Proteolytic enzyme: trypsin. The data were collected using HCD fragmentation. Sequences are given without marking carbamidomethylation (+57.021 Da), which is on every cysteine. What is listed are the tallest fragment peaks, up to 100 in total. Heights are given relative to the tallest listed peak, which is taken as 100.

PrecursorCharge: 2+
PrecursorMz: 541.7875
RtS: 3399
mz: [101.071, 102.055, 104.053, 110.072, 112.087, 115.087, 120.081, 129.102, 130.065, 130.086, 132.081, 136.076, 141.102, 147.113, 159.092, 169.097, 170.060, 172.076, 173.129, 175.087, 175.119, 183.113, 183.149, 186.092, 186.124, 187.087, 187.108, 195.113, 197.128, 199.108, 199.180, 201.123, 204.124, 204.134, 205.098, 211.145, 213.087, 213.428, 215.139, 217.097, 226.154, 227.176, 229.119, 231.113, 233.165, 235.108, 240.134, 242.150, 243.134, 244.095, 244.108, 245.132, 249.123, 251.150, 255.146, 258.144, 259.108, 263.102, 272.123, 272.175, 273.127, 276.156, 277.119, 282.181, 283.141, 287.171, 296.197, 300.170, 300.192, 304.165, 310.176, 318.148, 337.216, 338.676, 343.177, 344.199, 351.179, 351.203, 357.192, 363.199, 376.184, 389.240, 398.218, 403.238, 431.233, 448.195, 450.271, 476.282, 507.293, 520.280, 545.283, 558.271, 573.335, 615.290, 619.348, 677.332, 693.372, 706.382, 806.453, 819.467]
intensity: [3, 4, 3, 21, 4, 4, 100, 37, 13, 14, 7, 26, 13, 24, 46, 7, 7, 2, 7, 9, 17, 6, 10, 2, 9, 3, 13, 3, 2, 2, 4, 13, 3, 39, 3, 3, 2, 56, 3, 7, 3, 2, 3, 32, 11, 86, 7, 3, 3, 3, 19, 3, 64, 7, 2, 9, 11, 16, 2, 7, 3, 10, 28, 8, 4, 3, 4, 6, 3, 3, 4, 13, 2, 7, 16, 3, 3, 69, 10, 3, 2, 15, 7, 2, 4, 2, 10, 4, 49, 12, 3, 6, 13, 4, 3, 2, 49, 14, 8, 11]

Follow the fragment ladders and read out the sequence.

The neutral mass is 1081.560 Da for the 2+ precursor at m/z 541.7875.

Reading from the C-terminal end, the y series starts at water plus a proton (19.018):
y1 147.113: +128.095 = K
y2 204.134: +57.021 = G
y3 351.203: +147.069 = F
y4 450.271: +99.068 = V
y5 507.293: +57.022 = G
y6 693.372: +186.079 = W
y7 806.453: +113.081 = L/I
MH+ exceeds the last y ion by 276.11, corresponding to tentatively E + F, order unknown

Putting the steps together: {276.11}LWGVFGK. This is not a full sequence. Any L could be I.

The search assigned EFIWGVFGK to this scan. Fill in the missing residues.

276.11 = EF (calculated 276.111)
The whole peptide comes to 1081.560 Da, against 1081.560 measured.

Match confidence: 99%
Ions assigned:
102.06 → a1
120.08 → F immonium
129.10 → y1-H2O
130.09 → y1-NH3
147.11 → y1
159.09 → W immonium
186.12 → y2-H2O
187.11 → y2-NH3
204.13 → y2
205.10 → internal FG
244.11 → internal WG
249.12 → a2
259.11 → b2-H2O
272.18 → internal IW-CO
277.12 → b2
300.17 → internal IW
304.17 → internal GVF
338.68 → y6-NH3++
343.18 → internal WGV
351.20 → y3
357.19 → internal IWG
450.27 → y4
507.29 → y5
558.27 → b4-H2O
615.29 → b5-H2O
693.37 → y6
806.45 → y7